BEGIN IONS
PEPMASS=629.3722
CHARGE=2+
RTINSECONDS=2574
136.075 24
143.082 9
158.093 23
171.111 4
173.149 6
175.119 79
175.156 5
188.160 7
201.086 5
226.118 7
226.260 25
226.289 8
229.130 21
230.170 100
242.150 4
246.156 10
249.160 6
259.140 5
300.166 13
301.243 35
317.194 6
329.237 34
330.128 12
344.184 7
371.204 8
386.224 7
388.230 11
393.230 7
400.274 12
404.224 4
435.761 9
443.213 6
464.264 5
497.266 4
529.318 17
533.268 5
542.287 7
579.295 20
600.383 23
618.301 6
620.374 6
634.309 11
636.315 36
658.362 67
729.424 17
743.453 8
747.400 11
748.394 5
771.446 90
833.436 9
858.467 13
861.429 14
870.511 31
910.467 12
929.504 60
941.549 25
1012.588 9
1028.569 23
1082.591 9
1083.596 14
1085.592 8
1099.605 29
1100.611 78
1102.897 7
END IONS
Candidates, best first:
#1 [+229.1629]-VAEELVAAAR - firm
Formula: C52[13C]4H97N14[15N]O17 | Cleavages seen: 9 of 9 | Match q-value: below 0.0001 | Neutral mass: 1256.730 Da | Order not shown by the fragments: none
Interpreted peaks:
143.08,int. AA
158.09,y1-NH3
171.11,int. VA
175.12,y1
201.09,int. AE
229.13,y2-NH3
230.17,tag ion
242.15,int. VAA
246.16,y2
300.17,y3-NH3
301.24,a1
317.19,y3
329.24,b1
330.13,int. AEE
371.20,y4-NH3
388.23,y4
400.27,b2
443.21,int. AEEL
529.32,b3
600.38,y6
658.36,b4
729.42,y7
743.45,a5
771.45,b5
858.47,y8
870.51,b6
929.50,y9
941.55,b7
1012.59,b8

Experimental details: The origin of the sample is Homo sapiens. Recorded for this sample: strain: SaOS-2; material: osteosarcoma cells; tmt mix: MST4 overexpression and empty vector control, three replicates each. Protease used: trypsin. Fragment spectra were generated by HCD and measured on Orbitrap Fusion.